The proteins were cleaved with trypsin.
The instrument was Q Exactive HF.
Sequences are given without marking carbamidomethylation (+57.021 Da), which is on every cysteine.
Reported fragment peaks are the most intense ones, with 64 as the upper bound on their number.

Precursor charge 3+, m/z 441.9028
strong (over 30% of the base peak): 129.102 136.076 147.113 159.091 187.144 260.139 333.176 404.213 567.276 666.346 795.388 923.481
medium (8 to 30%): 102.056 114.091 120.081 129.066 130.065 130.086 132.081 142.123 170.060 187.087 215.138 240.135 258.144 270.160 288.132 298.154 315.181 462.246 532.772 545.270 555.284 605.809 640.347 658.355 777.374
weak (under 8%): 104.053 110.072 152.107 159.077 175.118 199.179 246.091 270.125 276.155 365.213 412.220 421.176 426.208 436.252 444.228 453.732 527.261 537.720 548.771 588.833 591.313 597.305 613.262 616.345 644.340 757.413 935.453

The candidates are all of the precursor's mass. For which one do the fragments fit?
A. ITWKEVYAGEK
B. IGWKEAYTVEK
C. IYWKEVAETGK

A (ITWKEVYAGEK). For the b and y ions, the match counts are 13 for A, 3 for B and 2 for C.

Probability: 99%
Matched peaks: y1 147.113; y2 276.155; y3 333.176; y4 404.213; y5 567.276; y6 666.346; y7 795.388; y8 923.481; y8²⁺ 462.246; y9²⁺ 555.284; y10²⁺ 605.809; b2 215.138; b5 658.355; y1-H2O 129.102; y1-NH3 130.086; y2-H2O 258.144; y7-H2O 777.374; y8-NH3²⁺ 453.732; b5-H2O 640.347; a2 187.144; int(AG) 129.066; int(TW-CO) 260.139; int(TW-H2O) 270.125; int(TW) 288.132; int(WK) 315.181; int(TWKE) 545.270; immonium E 102.056; immonium Y 136.076; immonium W 159.091